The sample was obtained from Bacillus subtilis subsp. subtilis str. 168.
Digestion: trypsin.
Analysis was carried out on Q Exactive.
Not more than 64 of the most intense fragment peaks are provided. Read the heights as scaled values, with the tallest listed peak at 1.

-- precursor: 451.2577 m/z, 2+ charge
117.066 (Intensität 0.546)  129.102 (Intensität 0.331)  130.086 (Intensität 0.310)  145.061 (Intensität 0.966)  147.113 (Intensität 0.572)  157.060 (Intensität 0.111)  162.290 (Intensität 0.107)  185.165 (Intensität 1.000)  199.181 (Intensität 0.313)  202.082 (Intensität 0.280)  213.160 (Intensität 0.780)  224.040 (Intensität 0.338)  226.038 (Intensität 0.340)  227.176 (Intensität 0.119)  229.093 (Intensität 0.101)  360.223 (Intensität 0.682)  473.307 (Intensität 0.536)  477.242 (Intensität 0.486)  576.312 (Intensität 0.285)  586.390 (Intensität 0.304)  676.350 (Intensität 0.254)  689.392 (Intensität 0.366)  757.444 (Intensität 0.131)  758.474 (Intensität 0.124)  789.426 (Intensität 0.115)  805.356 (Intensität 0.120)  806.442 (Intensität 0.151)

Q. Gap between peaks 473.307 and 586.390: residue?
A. A residue mass of 113.084, that of leucine or isoleucine (L/I), matches the observed gap of 113.083.

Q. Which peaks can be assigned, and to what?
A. 147.113 y1+ +K, 360.223 y4+ +GGV, 473.307 y5+ +L, 586.390 y6+ +L, 145.061 b2+ +SG, 202.082 b3+ +G, 129.102 y1-H2O+, 130.086 y1-NH3+, 117.066 a2+, 199.181 internal LL-CO, 227.176 internal LL, 229.093 internal GGN

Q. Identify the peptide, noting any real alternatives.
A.
1. SGGNLLGGVK (prob. 0.99)

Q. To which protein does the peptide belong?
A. Aryl-phospho-beta-D-glucosidase BglH (bglH, P40740), residues 322 to 331.